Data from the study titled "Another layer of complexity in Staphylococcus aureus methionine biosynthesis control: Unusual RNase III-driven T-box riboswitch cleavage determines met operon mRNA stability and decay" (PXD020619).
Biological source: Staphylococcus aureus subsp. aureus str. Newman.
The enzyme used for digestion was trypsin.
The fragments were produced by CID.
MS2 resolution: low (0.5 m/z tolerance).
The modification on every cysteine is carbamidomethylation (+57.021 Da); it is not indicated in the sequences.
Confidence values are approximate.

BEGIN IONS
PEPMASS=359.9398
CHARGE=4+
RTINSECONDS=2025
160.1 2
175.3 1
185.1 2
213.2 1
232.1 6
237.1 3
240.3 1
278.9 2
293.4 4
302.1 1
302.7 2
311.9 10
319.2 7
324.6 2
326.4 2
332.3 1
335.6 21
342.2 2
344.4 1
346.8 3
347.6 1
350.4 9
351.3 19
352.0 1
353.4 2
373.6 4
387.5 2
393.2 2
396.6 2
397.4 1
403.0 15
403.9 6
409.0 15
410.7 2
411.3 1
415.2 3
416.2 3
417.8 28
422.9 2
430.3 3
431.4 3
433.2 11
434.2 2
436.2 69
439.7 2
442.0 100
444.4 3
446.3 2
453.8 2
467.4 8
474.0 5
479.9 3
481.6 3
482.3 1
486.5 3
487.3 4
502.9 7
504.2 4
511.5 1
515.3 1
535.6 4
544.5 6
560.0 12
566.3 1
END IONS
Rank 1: IVHEAFHVANSGR (0.99)
Elemental formula: C63H97N21O18
Monoisotopic mass: 1435.7320 Da
Backbone bonds with an ion: 8 of 12
Source protein: Acetolactate synthase (ilvB, A0A0H3K9N7)
Protein positions: 171-183
Observed mass: 1435.730 Da
Order taken from the database: V2-E4, F6-H7, G12-R13
Assignments: 442.0 (y12+++), 417.8 (b7++), 335.6 (b9+++), 409.0 (y11+++ or b7-H2O++), 560.0 (b10++), 433.2 (y4+), 311.9 (b8+++), 467.4 (b8++), 502.9 (b9++), 319.2 (y3+), 232.1 (y2+), 504.2 (y5+), 479.9 (y9++), 415.2 (y4-H2O+), 444.4 (y8++), 434.2 (y4+ iso1)